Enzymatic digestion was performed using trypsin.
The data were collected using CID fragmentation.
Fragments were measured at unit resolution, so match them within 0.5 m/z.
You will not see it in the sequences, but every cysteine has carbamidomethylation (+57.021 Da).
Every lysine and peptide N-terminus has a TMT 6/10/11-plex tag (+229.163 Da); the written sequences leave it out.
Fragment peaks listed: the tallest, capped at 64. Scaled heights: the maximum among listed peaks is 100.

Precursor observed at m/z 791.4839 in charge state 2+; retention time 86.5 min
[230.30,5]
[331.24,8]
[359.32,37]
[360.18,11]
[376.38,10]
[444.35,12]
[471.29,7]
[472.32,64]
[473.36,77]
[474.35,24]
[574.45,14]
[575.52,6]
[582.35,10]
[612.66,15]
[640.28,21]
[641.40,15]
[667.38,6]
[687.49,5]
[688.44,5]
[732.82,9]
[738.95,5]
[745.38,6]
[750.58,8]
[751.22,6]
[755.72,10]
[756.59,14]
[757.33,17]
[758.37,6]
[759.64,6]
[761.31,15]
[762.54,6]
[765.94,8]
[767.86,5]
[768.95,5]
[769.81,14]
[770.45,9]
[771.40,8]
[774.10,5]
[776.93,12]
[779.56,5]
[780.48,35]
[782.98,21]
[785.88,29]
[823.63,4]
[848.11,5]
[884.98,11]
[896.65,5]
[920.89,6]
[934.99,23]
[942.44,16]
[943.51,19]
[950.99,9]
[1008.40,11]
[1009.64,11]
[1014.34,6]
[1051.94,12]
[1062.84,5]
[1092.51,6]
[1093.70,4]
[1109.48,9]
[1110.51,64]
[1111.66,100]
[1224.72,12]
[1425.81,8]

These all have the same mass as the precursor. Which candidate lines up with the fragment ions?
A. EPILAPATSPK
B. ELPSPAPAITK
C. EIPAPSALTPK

The answer is EIPAPSALTPK, option C. b and y ion matches: 6 for A, 6 for B and 13 for C.

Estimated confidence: near certain, 99%
Peak labels: 473.36 (y2) | 1110.51 (y9) | 472.32 (b2) | 359.32 (b1) | 474.35 (y2 M+1) | 640.28 (b4) | 942.44 (y7) | 612.66 (y10^2) | 574.45 (y3) | 444.35 (a2) | 360.18 (b1 M+1) | 1008.40 (b8) | 376.38 (y1) | 1109.48 (b9) | 331.24 (a1) | 575.52 (y3 M+1) | 687.49 (y4)